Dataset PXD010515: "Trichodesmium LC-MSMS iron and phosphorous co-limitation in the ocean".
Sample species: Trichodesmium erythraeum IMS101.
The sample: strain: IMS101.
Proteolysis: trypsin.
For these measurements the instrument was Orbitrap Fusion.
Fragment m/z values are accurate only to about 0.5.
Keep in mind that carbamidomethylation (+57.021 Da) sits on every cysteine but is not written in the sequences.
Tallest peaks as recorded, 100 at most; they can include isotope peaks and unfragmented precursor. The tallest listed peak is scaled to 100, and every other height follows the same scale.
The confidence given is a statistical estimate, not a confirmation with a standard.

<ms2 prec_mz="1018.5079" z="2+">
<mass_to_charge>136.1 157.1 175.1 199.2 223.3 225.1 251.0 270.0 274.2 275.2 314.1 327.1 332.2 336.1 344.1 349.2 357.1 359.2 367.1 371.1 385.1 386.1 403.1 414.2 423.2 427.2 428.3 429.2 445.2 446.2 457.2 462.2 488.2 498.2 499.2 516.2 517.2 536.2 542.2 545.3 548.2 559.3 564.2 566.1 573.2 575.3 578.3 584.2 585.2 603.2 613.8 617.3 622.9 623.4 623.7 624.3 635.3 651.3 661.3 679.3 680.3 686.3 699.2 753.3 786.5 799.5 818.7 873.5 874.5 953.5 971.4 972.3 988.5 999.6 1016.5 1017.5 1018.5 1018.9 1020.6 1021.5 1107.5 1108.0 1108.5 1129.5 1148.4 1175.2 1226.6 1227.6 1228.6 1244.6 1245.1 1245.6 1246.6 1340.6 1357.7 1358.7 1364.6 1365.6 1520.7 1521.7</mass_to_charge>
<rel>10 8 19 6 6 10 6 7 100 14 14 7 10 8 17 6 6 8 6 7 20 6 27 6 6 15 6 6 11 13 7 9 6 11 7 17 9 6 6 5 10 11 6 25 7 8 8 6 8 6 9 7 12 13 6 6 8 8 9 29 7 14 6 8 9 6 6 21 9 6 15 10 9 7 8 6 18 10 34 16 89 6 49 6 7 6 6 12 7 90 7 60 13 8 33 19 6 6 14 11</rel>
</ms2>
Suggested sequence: IDDTAYIHSFSNIIGDVR (prob. 99%)
Mods: none
Molecular formula: C90H138N24O30
Calculated monoisotopic mass: 2035.0011 Da
Precursor mass error: +0.1 ppm
Explained intensity: 56%
Backbone bonds with an ion: 14 of 17
Organism: Trichodesmium erythraeum
Precursor neutral mass: 2035.001 Da
Residues the ladder does not order: I1-D3, G15-D16
Fragment ions: 274.2 = y2 | 1244.6 = y11 | 1107.5 = y10 | 1020.6 = y9 | 1357.7 = y12 | 679.3 = b6 | 873.5 = y8 | 175.1 = y1 | 1358.7 = y12 M+1 | 344.1 = b3 | 516.2 = b5 | 1021.5 = y9 M+1 | 427.2 = b4-H2O | 1520.7 = y13 | 446.2 = y4 | 1227.6 = y11-NH3 | 622.9 = y11(2+) | 1521.7 = y13 M+1 | 559.3 = y5 | 498.2 = b5-H2O | 445.2 = b4 | 136.1 = imm Y | 661.3 = b6-H2O | 988.5 = a9 | 786.5 = y7 | 874.5 = y8 M+1 | 613.8 = y11-H2O(2+) | 157.1 = y1-H2O | 1016.5 = b9 | 651.3 = a6 | 1340.6 = y12-NH3 | 327.1 = b3-NH3 | 680.3 = b6 M+1 | 371.1 = y3-H2O | 1228.6 = y11-NH3 M+1 | 488.2 = a5 | 1226.6 = y11-H2O | 429.2 = y4-NH3 | 542.2 = y5-NH3 | 1017.5 = b9 M+1 | 1364.6 = b12 | 1365.6 = b12 M+1